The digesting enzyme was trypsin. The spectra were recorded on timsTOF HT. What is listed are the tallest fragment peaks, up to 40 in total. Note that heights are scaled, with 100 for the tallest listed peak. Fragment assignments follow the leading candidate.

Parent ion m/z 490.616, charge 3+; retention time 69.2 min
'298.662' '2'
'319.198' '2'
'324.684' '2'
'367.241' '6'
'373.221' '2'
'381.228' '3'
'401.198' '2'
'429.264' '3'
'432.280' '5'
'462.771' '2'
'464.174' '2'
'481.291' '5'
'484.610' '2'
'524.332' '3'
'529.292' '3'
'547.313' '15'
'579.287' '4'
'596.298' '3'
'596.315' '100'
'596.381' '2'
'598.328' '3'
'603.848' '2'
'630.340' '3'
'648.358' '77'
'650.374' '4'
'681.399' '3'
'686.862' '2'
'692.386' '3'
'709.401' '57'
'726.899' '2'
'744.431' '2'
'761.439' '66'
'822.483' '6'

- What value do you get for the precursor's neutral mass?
  M = (m/z − 1.00728) × 3 = 1468.826 Da.

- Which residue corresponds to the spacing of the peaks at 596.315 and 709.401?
  The spacing of 113.086 matches leucine or isoleucine (L/I), whose residue mass is 113.084.

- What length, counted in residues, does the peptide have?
  Peptide length = 13 residues.

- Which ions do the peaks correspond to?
  319.198  y3 +ATK
432.280  y4 +L
547.313  y5 +D
648.358  y6 +T
324.684  y6 2+
761.439  y7 +I
381.228  y7 2+
367.241  b3 +RPL
481.291  b4 +N
596.315  b5 +D
298.662  b5 2+
709.401  b6 +I
822.483  b7 +I
529.292  y5-H2O
630.340  y6-H2O
579.287  b5-NH3
692.386  b6-NH3
484.610  prec-H2O 3+

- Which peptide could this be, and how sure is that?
  RPLNDIITDLATK (prob. 99%)